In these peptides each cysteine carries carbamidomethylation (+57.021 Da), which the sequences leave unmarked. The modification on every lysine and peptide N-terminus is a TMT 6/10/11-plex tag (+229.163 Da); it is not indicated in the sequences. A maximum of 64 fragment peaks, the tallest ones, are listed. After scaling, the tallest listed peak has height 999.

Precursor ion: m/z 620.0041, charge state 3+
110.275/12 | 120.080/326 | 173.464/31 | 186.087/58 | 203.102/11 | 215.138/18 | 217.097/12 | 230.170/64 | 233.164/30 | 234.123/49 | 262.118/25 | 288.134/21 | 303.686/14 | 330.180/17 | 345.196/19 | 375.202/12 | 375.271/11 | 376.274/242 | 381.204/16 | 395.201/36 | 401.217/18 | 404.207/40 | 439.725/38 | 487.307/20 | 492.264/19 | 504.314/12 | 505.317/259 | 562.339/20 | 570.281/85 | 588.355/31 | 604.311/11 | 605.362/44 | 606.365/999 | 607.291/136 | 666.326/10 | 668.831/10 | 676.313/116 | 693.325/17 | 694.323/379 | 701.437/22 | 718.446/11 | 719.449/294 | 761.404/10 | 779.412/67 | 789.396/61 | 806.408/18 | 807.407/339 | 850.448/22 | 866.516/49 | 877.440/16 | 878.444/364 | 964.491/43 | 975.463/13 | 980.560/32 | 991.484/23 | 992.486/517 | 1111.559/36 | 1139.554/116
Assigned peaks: immonium F (120.080); internal AN (186.087); internal IT (215.138); intact tag (230.170); internal NF-CO (234.123); internal NF (262.118); y3++ (303.686); b1 (345.196); internal NFI (375.202); y1 (376.274); y2-H2O (487.307); b2 (492.264); y2 (505.317); y3-H2O (588.355); y3 (606.365); b3 (607.291); a4 (666.326); b4-H2O (676.313); b4 (694.323); y4-H2O (701.437); y4 (719.449); a5 (779.412); b5-H2O (789.396); b5 (807.407); a6 (850.448); y5 (866.516); b6 (878.444); a7 (964.491); b7-NH3 (975.463); y6 (980.560); b7 (992.486); a8 (1111.559); b8 (1139.554)
Likeliest peptide: DFDSLANFITEK, very high, 99%
Precursor error: -1.1 ppm
Intensity explained: 89%
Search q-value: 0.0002
Organism: Chaetomium thermophilum
Residues the ladder does not order: none

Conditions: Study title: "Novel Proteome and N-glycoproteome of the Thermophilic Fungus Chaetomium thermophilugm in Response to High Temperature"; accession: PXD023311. This sample is of Thermochaetoides thermophila origin. Sample details: strain: CGMCC 3.17990; material: mycelium; medium: CCM medium; time: 3 days growth; temperature: 30, 50 and 55 °C mixed in one TMT set; fraction: 3. Enzymatic digestion was performed using trypsin. These are HCD spectra acquired on Q Exactive Plus.